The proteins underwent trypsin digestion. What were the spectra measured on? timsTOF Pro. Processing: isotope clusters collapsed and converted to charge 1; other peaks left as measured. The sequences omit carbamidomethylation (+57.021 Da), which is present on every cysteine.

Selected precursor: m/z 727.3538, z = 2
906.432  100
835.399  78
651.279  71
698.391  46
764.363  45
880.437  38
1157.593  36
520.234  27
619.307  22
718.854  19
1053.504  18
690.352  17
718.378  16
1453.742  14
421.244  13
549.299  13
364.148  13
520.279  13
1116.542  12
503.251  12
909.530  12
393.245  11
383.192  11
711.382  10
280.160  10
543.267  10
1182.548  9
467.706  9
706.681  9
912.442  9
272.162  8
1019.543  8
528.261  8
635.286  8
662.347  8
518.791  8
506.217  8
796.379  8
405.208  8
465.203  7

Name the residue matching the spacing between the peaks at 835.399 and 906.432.
The peaks are 71.033 apart, matching alanine (A) with residue mass 71.037.

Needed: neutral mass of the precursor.
Neutral mass: 1452.693 Da; formula: (m/z − 1.00728) × 2.

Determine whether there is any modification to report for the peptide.
Yes. Present: deamidation on N10.

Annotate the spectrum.
b3+ 272.162
internal-SEF 364.148
b4-H2O+ 383.192
y3+ 405.208
y4+ 520.234
b6+ 619.307
y11++ 635.286
y5+ 651.279
a7+ 662.347
b7+ 690.352
precursor-NH3++ 718.854
y6+ 764.363
y7+ 835.399
y8+ 906.432
y9+ 1053.504
y10+ 1182.548

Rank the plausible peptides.
  ALSEFAALMN(deam)TER (confidence 99%)

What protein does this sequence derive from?
CD109 antigen (CD109, Q6YHK3), residues 1190 to 1202.

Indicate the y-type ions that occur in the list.
y3, y4, y5, y6, y7, y8, y9, y10 and y11.